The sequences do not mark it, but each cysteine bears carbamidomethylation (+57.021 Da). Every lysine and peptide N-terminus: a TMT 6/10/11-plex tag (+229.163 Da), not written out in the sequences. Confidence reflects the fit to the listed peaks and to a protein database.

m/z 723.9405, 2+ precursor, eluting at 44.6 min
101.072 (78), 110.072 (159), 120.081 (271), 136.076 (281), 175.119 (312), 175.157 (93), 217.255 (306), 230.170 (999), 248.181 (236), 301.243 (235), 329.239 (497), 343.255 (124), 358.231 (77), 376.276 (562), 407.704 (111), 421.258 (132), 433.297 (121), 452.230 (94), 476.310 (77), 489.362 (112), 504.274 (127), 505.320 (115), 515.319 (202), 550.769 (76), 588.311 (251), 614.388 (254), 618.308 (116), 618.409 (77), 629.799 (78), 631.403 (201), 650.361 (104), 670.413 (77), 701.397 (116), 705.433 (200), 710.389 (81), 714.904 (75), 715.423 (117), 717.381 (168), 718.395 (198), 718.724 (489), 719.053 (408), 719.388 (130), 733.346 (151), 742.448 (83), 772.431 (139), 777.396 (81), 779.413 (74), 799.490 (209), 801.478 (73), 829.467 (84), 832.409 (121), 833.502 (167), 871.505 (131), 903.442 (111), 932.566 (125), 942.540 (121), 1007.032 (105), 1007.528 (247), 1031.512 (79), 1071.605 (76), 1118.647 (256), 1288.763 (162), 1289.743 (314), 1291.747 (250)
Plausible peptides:
* VWVQSLEK (confidence 99%)
Molecular formula: C62[13C]8H113N13[15N]2O17 | Theoretical neutral mass: 1445.8648 Da | Precursor mass error: +1.1 ppm | Intensity explained: 35% | Bond coverage: 7 of 7 | Protein's organism: Rattus norvegicus
Ion assignments: 101.07: immonium Q, 230.17: cleaved tag, 301.24: a1, 329.24: b1, 376.28: y1, 505.32: y2, 515.32: b2, 614.39: b3, 618.41: y3, 705.43: y4, 715.42: p-NH3(2+), 742.45: b4, 829.47: b5, 833.50: y5, 932.57: y6, 1071.61: b7, 1118.65: y7

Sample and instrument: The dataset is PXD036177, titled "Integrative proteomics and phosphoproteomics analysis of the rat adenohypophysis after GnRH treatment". Organism(s): Rattus norvegicus. Sample conditions: material: adenohypophysis; multiplexed conditions: negative control and GnRH (gonadorelin) treated. Digested with trypsin. Recorded with HCD fragmentation (instrument: Q Exactive HF).